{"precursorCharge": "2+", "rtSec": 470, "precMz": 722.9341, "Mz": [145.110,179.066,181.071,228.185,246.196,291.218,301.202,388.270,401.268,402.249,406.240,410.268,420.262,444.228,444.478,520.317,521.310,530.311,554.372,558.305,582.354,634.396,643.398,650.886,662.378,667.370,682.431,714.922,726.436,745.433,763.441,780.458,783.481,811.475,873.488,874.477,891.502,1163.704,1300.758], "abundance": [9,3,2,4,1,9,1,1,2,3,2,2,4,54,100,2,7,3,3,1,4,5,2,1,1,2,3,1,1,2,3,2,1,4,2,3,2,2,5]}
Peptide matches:
1) [iTRAQ4plex]-HK[iTRAQ4plex]QELTEK[iTRAQ4plex] - 0.90
Theoretical neutral mass: 1443.8411 Da
Explained intensity: 27%
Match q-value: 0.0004
Protein: Rho-associated protein kinase 2 (ROCK2, O75116)
Taxon: Homo sapiens
Measured neutral mass: 1443.854 Da
Order not shown by the fragments: none
Marked peaks:
tag ion: 145.110
y1: 291.218
y2-H2O: 402.249
b4²⁺: 406.240
y2: 420.262
y3: 521.310
int. K[iTRAQ4plex]QE: 530.311
b2: 554.372
y7²⁺: 582.354
y4: 634.396
int. K[iTRAQ4plex]QEL: 643.398
b3: 682.431
y5-H2O: 745.433
y5: 763.441
a4: 783.481
b4: 811.475
y6-H2O: 873.488
y6-NH3: 874.477
y6: 891.502
y7: 1163.704

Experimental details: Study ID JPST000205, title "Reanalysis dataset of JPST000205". Species of origin: Homo sapiens. Sample details: strain: HCT116; material: cells; health: colorectal cancer; itraq mix: metastatic clone (116, 117) vs non-metastatic parent clone (114, 115). Proteolysis: trypsin. Measurements were performed with LTQ Orbitrap Velos as the instrument.